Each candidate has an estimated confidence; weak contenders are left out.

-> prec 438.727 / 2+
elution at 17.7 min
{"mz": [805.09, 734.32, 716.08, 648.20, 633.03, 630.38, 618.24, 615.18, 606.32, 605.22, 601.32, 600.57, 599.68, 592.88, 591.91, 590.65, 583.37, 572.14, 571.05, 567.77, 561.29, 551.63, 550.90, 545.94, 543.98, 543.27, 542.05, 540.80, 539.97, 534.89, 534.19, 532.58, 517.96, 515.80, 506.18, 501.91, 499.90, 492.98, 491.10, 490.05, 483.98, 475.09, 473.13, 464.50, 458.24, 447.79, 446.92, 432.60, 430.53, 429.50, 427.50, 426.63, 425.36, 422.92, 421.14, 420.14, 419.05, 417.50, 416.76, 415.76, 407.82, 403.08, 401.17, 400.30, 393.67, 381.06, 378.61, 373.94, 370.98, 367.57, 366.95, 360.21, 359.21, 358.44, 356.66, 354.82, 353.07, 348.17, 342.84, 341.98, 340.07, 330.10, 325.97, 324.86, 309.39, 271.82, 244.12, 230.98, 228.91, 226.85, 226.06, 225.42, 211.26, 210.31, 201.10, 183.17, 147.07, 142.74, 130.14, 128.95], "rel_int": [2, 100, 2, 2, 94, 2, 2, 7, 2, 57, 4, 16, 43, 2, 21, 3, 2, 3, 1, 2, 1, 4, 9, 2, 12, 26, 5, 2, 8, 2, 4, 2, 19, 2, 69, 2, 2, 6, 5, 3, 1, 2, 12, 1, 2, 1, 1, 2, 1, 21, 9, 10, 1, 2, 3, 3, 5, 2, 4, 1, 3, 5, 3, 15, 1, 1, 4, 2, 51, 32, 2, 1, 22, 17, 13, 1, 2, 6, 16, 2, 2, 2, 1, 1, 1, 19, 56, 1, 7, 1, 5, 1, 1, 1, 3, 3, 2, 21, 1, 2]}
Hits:
- AAEVFDPK - 99%
Mods: none
Formula: C40H61N9O13
Calculated monoisotopic mass: 875.4389 Da
Explained intensity: 60%
Cleavages seen: 5 of 7
Protein match: Non-specific serine/threonine protein kinase (Amuc_1769, B2UMN1)
Protein positions: 665-672
Organism: Akkermansia muciniphila
Precursor neutral mass: 875.439 Da
Order not fixed by the main ion series: P7-K8
Marked peaks:
142.74,b2
226.06,y2-H2O
244.12,y2
271.82,b3
353.07,b4-H2O
359.21,y3
360.21,y3 isotope
367.57,y6++
370.98,b4
429.50,parent-H2O++
506.18,y4
517.96,b5
605.22,y5
606.32,y5 isotope
615.18,b6-H2O
633.03,b6
734.32,y6

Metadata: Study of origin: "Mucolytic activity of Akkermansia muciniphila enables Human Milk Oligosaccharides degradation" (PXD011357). The sample is from Akkermansia muciniphila ATCC BAA-835. Sample details: strain: Muc T (ATCC BAA-835); material: cells; genotype: wild type; medium: basal medium with 0.5% purified mucin; time: 15 h. Digestion enzyme: trypsin. Run on LTQ Orbitrap, fragmented with CID. Fragment m/z values are accurate only to about 0.5.